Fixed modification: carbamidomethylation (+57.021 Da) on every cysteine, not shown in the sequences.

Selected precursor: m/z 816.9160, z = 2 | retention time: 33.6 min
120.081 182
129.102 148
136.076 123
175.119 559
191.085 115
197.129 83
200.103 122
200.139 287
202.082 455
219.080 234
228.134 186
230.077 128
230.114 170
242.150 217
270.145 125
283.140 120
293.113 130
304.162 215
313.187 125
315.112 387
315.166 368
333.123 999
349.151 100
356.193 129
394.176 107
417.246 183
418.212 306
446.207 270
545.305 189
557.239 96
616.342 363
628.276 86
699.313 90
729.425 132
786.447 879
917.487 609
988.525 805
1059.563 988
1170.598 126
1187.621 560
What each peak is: 175.119 = y1 | 304.162 = y2 | 417.246 = y3 | 545.305 = y4 | 616.342 = y5 | 729.425 = y6 | 786.447 = y7 | 917.487 = y8 | 988.525 = y9 | 1059.563 = y10 | 1187.621 = y11 | 219.080 = b2 | 333.123 = b3 | 446.207 = b4 | 1170.598 = y11-17 | 315.112 = b3-18 | 557.239 = b5-17 | 628.276 = b6-17 | 699.313 = b7-17 | 191.085 = a2 | 418.212 = a4 | 200.103 = internal-QA | 200.139 = internal-NL-28 | 202.082 = internal-SN | 228.134 = internal-NL | 242.150 = internal-LQ | 313.187 = internal-LQA | 315.166 = internal-SNL | 356.193 = internal-NLQ
Candidates, best first:
1. MSNLQAAMGLAQIER	99%
Molecular formula: C67H117N21O22S2
Backbone bonds with an ion: 13 of 14
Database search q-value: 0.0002
Residues the ladder does not order: M1-S2

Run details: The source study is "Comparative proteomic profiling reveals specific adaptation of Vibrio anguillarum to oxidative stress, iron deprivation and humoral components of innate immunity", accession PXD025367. The sample was prepared from Vibrio anguillarum. The digest was prepared with trypsin. Instrument and fragmentation method: Q Exactive, HCD.